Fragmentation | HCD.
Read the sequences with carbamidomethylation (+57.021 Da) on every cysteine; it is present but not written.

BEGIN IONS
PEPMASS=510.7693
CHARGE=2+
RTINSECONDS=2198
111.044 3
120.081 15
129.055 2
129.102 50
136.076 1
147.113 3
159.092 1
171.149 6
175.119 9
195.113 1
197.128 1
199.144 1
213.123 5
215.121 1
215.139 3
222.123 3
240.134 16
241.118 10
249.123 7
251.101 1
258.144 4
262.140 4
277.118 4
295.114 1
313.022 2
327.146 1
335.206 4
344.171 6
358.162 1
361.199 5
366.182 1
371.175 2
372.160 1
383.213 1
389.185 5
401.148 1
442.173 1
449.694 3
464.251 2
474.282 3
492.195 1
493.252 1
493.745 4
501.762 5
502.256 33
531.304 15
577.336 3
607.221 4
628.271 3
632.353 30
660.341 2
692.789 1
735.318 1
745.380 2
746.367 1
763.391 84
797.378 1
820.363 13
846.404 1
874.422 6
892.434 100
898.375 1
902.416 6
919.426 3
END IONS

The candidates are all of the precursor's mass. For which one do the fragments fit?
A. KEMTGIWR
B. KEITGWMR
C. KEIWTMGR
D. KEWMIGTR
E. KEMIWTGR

The answer is A, KEMTGIWR. Ion types: b and y; matched: 10 for A, 5 for B, 5 for C, 6 for D and 7 for E.

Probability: 99%
Assigned peaks:
ion	m/z
imm(W)	159.09
y(1)	175.12
b(2)-H2O	240.13
b(2)-NH3	241.12
b(2)	258.14
y(2)-NH3	344.17
y(2)	361.20
b(3)-H2O	371.18
b(3)-NH3	372.16
b(3)	389.19
y(3)	474.28
p-H2O++	501.76
p-NH3++	502.26
y(4)	531.30
y(5)	632.35
b(6)	660.34
y(6)-H2O	745.38
y(6)-NH3	746.37
y(6)	763.39
y(7)-H2O	874.42
y(7)	892.43